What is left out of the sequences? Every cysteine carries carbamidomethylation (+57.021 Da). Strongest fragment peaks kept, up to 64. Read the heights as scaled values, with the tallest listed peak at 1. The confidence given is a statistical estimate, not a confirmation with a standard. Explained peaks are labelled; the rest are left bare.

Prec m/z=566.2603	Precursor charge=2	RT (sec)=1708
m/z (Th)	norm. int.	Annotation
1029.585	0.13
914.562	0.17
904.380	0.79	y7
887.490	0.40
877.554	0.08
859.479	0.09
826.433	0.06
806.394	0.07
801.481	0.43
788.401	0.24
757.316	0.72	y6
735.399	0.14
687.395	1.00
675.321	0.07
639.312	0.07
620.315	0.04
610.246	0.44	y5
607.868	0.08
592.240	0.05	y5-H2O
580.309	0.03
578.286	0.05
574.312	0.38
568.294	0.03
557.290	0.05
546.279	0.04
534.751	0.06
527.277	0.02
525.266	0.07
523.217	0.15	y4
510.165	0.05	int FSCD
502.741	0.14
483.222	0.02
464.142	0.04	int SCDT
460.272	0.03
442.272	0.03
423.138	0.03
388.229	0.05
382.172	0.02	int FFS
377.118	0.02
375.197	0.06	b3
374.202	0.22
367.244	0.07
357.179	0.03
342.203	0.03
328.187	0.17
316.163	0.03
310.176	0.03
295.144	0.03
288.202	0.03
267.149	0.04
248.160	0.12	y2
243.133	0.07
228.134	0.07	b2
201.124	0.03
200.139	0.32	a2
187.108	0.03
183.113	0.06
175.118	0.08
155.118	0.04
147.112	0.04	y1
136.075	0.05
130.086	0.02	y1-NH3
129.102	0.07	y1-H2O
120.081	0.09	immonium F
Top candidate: NLFFSCDTK
Conf.: 99%
PTMs: only the fixed ones | Bond coverage: 6 of 8 | Observed mass: 1130.506 Da | Order not fixed by the main ion series: N1-L2, C6-D7

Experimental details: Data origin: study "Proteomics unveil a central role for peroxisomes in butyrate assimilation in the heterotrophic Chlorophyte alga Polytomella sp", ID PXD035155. The biological source of the sample is Polytomella sp. SAG 198.80. Sample conditions: strain: SAG 198.80; material: cells; medium: HBP medium with butyrate (1 gC/L); time: exponential growth phase. Proteins were digested with trypsin. The instrument used was Q Exactive HF.